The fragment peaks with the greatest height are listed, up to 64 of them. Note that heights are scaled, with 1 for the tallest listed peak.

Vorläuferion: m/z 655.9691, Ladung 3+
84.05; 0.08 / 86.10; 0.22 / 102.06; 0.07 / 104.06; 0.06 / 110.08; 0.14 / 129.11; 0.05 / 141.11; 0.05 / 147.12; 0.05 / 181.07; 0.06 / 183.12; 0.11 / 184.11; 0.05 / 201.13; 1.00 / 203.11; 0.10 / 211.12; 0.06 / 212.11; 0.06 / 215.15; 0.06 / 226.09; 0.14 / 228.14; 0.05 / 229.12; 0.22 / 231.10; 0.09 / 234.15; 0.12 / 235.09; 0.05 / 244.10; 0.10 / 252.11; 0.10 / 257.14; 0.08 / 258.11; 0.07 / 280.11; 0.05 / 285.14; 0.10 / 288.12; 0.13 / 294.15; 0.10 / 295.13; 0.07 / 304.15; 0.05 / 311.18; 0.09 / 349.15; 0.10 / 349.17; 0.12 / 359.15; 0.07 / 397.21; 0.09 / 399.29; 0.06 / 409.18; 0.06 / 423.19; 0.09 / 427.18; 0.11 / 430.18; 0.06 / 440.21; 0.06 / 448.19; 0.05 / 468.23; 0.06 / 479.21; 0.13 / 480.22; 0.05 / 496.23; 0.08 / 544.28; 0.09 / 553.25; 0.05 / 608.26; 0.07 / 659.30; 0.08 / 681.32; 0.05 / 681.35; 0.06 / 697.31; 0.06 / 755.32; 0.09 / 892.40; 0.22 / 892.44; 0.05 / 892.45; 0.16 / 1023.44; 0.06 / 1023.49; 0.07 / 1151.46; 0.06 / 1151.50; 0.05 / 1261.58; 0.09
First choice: DLENLTEGAMPNHFYSK 0.99
Modifications: none | Chemical formula: C86H128N22O29S | Bonds covered: 7 of 16 | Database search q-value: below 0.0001
Interpreted peaks: a2 at 201.13 | b2-H2O at 211.12 | b2 at 229.12 | y2 at 234.15 | internal EGA at 258.11 | internal TEG at 288.12 | internal PNH at 349.17 | y3 at 397.21 | internal PNHF at 496.23 | y4 at 544.28 | internal PNHFY at 659.30 | y5 at 681.35 | y7 at 892.44 | y8 at 1023.49

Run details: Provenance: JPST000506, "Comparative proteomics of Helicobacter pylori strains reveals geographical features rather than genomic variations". Sample conditions: organism: Helicobacter pylori. Peptides were produced with trypsin as the protease.